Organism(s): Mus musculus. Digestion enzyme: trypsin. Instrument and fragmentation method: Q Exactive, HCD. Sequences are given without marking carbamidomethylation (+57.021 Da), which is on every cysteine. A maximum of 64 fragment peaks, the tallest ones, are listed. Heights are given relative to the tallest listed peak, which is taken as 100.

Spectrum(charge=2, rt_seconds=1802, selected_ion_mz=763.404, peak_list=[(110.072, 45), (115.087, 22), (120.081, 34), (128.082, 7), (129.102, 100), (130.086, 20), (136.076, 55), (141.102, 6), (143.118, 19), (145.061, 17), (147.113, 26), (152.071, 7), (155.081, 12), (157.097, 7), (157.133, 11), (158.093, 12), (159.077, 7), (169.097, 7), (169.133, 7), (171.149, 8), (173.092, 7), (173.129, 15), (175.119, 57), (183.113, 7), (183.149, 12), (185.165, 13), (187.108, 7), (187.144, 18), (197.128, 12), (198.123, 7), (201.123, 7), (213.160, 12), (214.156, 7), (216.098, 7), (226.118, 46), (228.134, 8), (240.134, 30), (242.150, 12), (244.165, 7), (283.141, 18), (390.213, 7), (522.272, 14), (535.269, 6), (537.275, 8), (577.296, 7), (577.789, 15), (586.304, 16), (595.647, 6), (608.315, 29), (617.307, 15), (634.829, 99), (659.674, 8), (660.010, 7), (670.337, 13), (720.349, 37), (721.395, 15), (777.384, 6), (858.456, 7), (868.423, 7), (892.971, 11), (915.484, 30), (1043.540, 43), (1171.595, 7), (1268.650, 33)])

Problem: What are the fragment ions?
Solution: 175.119 y1 +R | 390.213 y3 +SQ | 537.275 y4 +F | 608.315 y5 +A | 721.395 y6 +L | 858.456 y7 +H | 915.484 y8 +G | 1043.540 y10 +GA | 522.272 y10(2+) | 1171.595 y11 +Q | 586.304 y11(2+) | 1268.650 y12 +P | 634.829 y12(2+) | 145.061 b1 +(+43.01)-T | 158.093 y1-NH3 | 577.296 y11-H2O(2+) | 577.789 y11-NH3(2+) | 240.134 b2-H2O | 198.123 PQ-CO internal | 216.098 SQ internal | 226.118 PQ internal | 283.141 PQG internal | 110.072 immonium H | 120.081 immonium F

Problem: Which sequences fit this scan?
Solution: (+43.01)-TLPQGAGHLAFSQR (confidence 90%)

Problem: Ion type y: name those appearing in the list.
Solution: y1, y3, y4, y5, y6, y7, y8, y10, y11 and y12.

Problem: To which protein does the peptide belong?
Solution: WD repeat-containing protein 46 (Wdr46, Q9Z0H1), residues 398 to 411.

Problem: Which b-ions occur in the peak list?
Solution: b1.

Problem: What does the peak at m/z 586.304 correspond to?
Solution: m/z 586.304 is labelled y11(2+), which refers to the last 11 residues (QGAGHLAFSQR), charge 2+.